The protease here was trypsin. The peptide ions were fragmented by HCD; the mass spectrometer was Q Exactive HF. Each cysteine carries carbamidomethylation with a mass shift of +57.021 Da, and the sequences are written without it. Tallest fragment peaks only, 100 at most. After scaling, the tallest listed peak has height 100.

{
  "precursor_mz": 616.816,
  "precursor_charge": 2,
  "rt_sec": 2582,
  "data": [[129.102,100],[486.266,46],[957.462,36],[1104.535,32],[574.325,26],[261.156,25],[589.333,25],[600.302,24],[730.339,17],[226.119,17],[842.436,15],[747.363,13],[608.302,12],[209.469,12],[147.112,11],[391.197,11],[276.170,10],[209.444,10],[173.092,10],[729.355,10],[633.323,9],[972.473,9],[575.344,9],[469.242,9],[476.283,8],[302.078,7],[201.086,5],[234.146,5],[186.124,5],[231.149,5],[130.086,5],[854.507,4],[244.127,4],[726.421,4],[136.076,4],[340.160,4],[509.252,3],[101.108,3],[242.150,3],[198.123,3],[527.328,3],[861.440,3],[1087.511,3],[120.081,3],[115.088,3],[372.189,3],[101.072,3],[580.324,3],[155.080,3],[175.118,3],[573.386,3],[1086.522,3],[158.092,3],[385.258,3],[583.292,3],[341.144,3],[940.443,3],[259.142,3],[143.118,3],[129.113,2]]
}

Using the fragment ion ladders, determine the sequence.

Taking the precursor at m/z 616.816 with its charge of 2+, we get a neutral mass of 1231.617 Da.

y-ion series, C-terminus onward, starting at 19.018 (water plus a proton):
y1 147.112: +128.094 = K
y2 261.156: +114.044 = N
y4 486.266: +225.110 = a gap that may be P + Q (this step gives no order)
y6 729.355: +243.089 = a gap that may be D + Q, or E + N, or G + W (this step gives no order)
y7 842.436: +113.081 = L/I
y8 957.462: +115.026 = D
y9 1104.535: +147.073 = F
Between the last y ion and the whole peptide (MH+): 128.09 = K

Take a proton (1.007) as the start and read the b series from the N-terminus:
b2 276.170: +275.163 = a gap that may be F + K (this step gives no order)
b3 391.197: +115.027 = D
b5 633.323: +242.126 = a gap that may be E + L/I, or K + N (this step gives no order)
b6 747.363: +114.040 = N
b8 972.473: +225.110 = a gap that may be P + Q (this step gives no order)
b9 1086.522: +114.049 = N
From the final b ion to the full peptide (MH+, water subtracted): 128.09 = K

From b 633.323, y 729.355 and the neutral mass: 129.05 = E

These singly charged ions give only part of the sequence: KFDLEN[225.110 Da]NK. Read L as L or I.

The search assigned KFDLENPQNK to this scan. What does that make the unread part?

PQ accounts for the 225.110 gap (calc. 225.111).
Calculated mass 1231.620 Da; observed 1231.617 Da.

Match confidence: 0.99
Peak labels: y1 +K 147.112, y2 +N 261.156, y4 +PQ 486.266, y6 +EN 729.355, y7 +L 842.436, y8 +D 957.462, y9 +F 1104.535, b2 +KF 276.170, b3 +D 391.197, b5 +LE 633.323, b6 +N 747.363, b8 +PQ 972.473, b9 +N 1086.522, y1-H2O 129.102, y1-NH3 130.086, y2-NH3 244.127, y3-NH3 372.189, y4-NH3 469.242, y8-NH3 940.443, y9-NH3 1087.511, b2-NH3 259.142, b6-NH3 730.339, a1 101.108, precursor-NH3++ 608.302, internal PQ-CO 198.123, internal PQ 226.119, internal NPQ 340.160, internal ENP 341.144, immonium Q 101.072, immonium F 120.081